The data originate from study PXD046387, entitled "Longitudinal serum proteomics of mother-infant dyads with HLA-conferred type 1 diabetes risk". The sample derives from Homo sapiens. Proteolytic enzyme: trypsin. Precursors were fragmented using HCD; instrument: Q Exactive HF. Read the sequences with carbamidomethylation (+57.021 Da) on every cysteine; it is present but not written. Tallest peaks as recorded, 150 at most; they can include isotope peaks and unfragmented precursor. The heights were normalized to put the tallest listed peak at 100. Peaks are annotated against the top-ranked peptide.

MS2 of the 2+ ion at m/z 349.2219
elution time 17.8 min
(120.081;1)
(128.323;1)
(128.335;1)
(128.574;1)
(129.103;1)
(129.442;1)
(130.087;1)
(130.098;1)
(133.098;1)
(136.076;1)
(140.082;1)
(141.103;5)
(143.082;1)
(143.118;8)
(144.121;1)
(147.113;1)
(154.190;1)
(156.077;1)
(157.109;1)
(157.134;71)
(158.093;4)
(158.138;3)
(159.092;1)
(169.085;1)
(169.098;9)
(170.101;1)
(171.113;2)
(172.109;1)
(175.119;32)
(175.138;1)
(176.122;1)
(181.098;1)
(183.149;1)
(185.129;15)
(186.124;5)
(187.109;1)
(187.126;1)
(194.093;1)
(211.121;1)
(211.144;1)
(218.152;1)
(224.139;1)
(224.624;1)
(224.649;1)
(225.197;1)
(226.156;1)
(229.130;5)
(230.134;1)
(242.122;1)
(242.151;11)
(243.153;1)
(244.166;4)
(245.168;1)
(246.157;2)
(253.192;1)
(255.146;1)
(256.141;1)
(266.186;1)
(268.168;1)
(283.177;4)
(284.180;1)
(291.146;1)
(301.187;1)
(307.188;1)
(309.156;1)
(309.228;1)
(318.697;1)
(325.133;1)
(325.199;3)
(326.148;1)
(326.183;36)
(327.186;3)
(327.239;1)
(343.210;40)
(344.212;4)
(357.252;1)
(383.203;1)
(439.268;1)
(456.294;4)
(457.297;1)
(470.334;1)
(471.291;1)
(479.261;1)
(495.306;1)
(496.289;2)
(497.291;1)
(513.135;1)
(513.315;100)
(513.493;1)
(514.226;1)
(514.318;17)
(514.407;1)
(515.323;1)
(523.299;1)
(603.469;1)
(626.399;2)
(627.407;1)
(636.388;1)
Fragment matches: 175.119: y1 +R, 246.157: y2 +A, 343.210: y3 +P, 456.294: y4 +I, 513.315: y5 +G, 626.399: y6 +L, 185.129: b2 +AL, 242.151: b3 +G, 157.109: y1-H2O, 158.093: y1-NH3, 229.130: y2-NH3, 325.199: y3-H2O, 326.183: y3-NH3, 439.268: y4-NH3, 496.289: y5-NH3, 224.139: b3-H2O, 157.134: a2, 141.103: internal PA-CO, 143.118: internal LG-CO, 169.098: internal PA, 171.113: internal LG, 183.149: internal IP-CO, 211.144: internal IP, 268.168: internal GIP, 144.121: internal LG-CO isotope, 158.138: a2 isotope, 170.101: internal PA isotope, 176.122: y1 isotope, 230.134: y2-NH3 isotope, 243.153: b3 isotope, 327.186: y3-NH3 isotope, 344.212: y3 isotope, 457.297: y4 isotope, 497.291: y5-NH3 isotope, 514.318: y5 isotope, 515.323: y5 2nd isotope, 627.407: y6 isotope
Sequences that fit:
#1 ALGIPAR (confident, 99%)
Modifications: none; Chemical formula: C31H56N10O8; Intensity explained: 90%; Bond coverage: 6 of 6; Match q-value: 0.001; From protein: Protein-glutamine gamma-glutamyltransferase 4 (TGM4, P49221); Measured neutral mass: 696.429 Da